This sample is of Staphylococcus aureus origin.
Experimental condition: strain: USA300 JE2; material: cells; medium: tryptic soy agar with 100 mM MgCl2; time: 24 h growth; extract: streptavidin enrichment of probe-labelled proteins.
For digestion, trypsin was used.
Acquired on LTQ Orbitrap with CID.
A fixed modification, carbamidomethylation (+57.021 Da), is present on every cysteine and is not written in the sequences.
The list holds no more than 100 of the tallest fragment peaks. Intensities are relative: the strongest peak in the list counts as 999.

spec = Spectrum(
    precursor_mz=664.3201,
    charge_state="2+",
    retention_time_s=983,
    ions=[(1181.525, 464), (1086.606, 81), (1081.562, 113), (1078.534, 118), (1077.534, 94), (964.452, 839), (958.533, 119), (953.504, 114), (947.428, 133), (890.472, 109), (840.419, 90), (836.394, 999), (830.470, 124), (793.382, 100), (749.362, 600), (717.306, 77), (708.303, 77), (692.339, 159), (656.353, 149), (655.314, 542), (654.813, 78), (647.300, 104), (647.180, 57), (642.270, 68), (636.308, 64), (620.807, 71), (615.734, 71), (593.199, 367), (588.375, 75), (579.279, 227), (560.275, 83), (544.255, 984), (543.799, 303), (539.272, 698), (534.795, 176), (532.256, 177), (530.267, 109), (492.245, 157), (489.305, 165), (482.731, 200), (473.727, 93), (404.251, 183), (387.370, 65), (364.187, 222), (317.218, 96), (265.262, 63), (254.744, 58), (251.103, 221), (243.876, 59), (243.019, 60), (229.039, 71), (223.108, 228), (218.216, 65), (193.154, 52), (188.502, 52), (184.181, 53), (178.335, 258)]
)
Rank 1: SYIQSGCQSGIK [0.99]
Precursor mass error: +1.4 ppm | Intensity explained: 57% | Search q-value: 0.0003 | Source protein: Filaggrin-2 (FLG2, Q5D862) | Neutral mass: 1326.626 Da | Termini: one end was not made by the enzyme
Marked peaks: 836.394 (y8); 964.452 (y9); 539.272 (y10++); 749.362 (y7); 655.314 (prec-H2O++); 1181.525 (b11); 223.108 (a2); 579.279 (b5); 364.187 (b3); 251.103 (b2); 482.731 (y9++); 404.251 (y4); 692.339 (y6); 492.245 (b4); 947.428 (y9-NH3); 1078.534 (y10 isotope); 530.267 (y10-H2O++); 317.218 (y3); 1077.534 (y10); 473.727 (y9-H2O++); 620.807 (y11++)